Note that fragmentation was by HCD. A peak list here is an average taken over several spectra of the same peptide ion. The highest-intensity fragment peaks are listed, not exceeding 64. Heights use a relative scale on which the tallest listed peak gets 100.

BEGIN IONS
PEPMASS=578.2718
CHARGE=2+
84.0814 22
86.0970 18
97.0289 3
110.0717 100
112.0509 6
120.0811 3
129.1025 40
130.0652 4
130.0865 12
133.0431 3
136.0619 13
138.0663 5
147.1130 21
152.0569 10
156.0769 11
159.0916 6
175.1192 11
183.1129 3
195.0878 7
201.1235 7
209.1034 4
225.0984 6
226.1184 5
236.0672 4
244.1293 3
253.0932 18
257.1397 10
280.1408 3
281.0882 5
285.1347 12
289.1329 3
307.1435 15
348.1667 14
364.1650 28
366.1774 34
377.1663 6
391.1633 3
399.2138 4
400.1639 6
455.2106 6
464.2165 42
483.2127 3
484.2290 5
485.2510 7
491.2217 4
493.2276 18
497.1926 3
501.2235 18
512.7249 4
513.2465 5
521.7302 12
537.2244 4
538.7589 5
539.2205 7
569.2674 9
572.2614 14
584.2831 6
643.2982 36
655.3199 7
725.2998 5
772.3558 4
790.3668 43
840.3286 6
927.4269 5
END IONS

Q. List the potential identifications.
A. LDHFAAHGC(+57.02)K - 0.99

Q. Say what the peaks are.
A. {"84.0814": "immonium K-17", "86.0970": "immonium L/I", "110.0717": "immonium H", "120.0811": "immonium F", "129.1025": "y1-18", "130.0865": "y1-17", "133.0431": "immonium C(cam)", "147.1130": "y1", "195.0878": "int(HG)", "201.1235": "a2", "209.1034": "int(AH)", "225.0984": "int(DH-28)", "253.0932": "int(DH)", "257.1397": "int(HF-28)", "280.1408": "int(AAH)", "285.1347": "int(HF)", "289.1329": "y2-18", "307.1435": "y2", "348.1667": "b3-18", "364.1650": "y3", "366.1774": "b3", "400.1639": "int(DHF)", "464.2165": "y8^2", "483.2127": "y4-18", "485.2510": "a4", "501.2235": "y4", "512.7249": "y9-18^2", "513.2465": "b4", "521.7302": "y9^2", "569.2674": "precursor-18^2", "572.2614": "y5", "584.2831": "b5", "643.2982": "y6", "655.3199": "b6", "790.3668": "y7", "927.4269": "y8"}

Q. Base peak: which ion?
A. Peak at m/z 110.0717, assigned immonium H: the immonium ion of histidine.